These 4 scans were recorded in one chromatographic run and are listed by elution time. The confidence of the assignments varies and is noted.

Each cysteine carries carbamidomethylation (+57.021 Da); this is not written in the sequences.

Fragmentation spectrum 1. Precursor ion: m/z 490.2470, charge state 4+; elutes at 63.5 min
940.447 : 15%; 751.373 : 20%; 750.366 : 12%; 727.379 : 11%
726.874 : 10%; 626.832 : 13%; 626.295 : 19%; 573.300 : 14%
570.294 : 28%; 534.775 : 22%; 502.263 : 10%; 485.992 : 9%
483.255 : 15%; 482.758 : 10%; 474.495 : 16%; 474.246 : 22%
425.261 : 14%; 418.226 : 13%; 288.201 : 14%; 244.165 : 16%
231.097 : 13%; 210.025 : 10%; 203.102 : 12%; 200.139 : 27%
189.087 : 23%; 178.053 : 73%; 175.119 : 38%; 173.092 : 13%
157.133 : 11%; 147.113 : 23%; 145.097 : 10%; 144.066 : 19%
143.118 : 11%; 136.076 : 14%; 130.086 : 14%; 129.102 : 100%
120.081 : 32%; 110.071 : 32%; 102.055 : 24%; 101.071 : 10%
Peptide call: M(ox)KTEAELAKEEQEHLR
ID confidence: almost certain, 99%
Modified residues: oxidation on M1; Protein's organism: Homo sapiens
Annotated peaks: 175.119 (y1), 288.201 (y2), 425.261 (y3), 940.447 (y7), 534.775 (y8++), 570.294 (y9++), 626.832 (y10++), 418.226 (y10+++), 726.874 (y12++), 474.246 (precursor-CH4SO++++), 485.992 (precursor-NH3++++), 101.071 (Imm-Q), 102.055 (Imm-E), 110.071 (Imm-H), 474.495 (precursor-CH4SO++++ isotope), 727.379 (y12++ isotope)

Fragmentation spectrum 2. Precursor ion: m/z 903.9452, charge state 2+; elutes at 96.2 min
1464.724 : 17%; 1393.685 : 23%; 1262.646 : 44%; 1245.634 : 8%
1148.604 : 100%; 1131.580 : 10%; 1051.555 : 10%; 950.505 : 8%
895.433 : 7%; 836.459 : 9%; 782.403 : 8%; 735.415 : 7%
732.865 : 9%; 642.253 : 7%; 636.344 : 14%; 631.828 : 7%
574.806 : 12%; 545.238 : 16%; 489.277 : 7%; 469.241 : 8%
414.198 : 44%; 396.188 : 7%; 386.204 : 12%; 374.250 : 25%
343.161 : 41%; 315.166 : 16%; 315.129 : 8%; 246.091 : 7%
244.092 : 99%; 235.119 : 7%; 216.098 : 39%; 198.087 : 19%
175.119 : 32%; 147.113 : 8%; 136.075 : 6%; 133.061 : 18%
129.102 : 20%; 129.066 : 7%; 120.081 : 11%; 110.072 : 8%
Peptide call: N(deam)QVAMNPTNTVFDAKR
ID confidence: about even, 50%
Also possible: NQ(deam)VAMNPTNTVFDAKR (about even, 50%)
Positional isomers that this scan does not fully resolve.
Protein's organism: Homo sapiens
Annotated peaks, taking the likeliest candidate: 175.119 (y1), 374.250 (y3), 489.277 (y4), 636.344 (y5), 735.415 (y6), 836.459 (y7), 950.505 (y8), 1051.555 (y9), 1148.604 (y10), 574.806 (y10++), 1262.646 (y11), 631.828 (y11++), 1393.685 (y12), 1464.724 (y13), 732.865 (y13++), 782.403 (y14++), 244.092 (b2), 343.161 (b3), 414.198 (b4), 545.238 (b5), 1131.580 (y10-NH3), 396.188 (b4-H2O), 642.253 (b6-NH3), 216.098 (a2), 315.166 (a3), 386.204 (a4), 895.433 (precursor-NH3++), 246.091 (internal-MN), 120.081 (Imm-F)

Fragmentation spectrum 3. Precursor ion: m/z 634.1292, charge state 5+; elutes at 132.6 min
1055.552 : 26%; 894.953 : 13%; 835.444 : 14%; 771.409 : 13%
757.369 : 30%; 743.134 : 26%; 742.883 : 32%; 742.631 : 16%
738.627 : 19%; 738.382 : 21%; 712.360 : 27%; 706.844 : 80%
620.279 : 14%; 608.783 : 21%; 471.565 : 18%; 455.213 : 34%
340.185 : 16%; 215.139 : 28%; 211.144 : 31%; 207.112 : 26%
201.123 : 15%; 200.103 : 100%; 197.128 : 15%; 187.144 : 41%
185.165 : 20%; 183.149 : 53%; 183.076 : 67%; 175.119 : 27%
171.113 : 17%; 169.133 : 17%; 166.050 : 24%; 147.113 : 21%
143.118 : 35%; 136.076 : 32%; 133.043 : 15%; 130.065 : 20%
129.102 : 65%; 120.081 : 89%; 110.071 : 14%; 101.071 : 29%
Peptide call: AQPLEDLAGLKELFQTPVCTDKPTTHEK
ID confidence: highly likely, 90%
Modified residues: only the fixed ones; Protein's organism: Homo sapiens
Annotated peaks: 147.113 (y1), 207.112 (y3++), 712.360 (y6), 608.783 (y10++), 706.844 (y12++), 471.565 (y12+++), 757.369 (y13++), 200.103 (b2), 129.102 (y1-H2O), 183.076 (b2-NH3), 143.118 (internal-GL-CO), 169.133 (internal-PV-CO), 171.113 (internal-GL), 183.149 (internal-PL-CO), 197.128 (internal-PV), 211.144 (internal-PL), 340.185 (internal-PLE), 455.213 (internal-PLED), 101.071 (Imm-Q), 110.071 (Imm-H), 120.081 (Imm-F), 133.043 (Imm-C(cam))

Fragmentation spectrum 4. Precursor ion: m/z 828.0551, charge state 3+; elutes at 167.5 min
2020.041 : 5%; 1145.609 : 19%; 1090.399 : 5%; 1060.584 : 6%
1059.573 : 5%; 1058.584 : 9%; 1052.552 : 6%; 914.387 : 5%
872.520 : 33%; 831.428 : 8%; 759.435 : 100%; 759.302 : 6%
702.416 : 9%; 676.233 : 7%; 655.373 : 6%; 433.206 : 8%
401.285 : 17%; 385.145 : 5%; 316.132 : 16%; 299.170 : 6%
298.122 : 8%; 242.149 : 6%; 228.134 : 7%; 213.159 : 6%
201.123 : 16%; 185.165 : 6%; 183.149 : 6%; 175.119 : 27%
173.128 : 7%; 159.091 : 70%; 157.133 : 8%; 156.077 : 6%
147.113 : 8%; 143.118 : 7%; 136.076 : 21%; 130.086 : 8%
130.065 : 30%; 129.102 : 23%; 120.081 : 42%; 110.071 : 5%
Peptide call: WDNNYGDGVSPMSWIGSVDILR selected as M+1
ID confidence: highly likely, 85%
Modified residues: none; Protein's organism: Homo sapiens
Annotated peaks: 175.119 (y1), 401.285 (y3), 702.416 (y6), 759.435 (y7), 872.520 (y8), 1058.584 (y9), 1145.609 (y10), 676.233 (b5-NH3), 298.122 (internal-SPM-H2O), 316.132 (internal-SPM), 136.076 (Imm-Y), 159.091 (Imm-W)

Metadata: The analysed material came from Homo sapiens. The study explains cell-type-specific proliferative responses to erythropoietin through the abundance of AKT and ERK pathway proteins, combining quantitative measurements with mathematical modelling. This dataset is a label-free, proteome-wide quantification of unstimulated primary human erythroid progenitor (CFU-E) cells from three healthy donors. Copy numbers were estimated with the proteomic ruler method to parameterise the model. Sample conditions: strain: primary erythroid progenitor (CFU-E) cells; material: whole cell lysate; clinical group: healthy donor; treatment: unstimulated, growth factor deprived; method: label-free LC-MS/MS, Q Exactive. The proteins underwent trypsin digestion. The spectra were recorded with HCD fragmentation.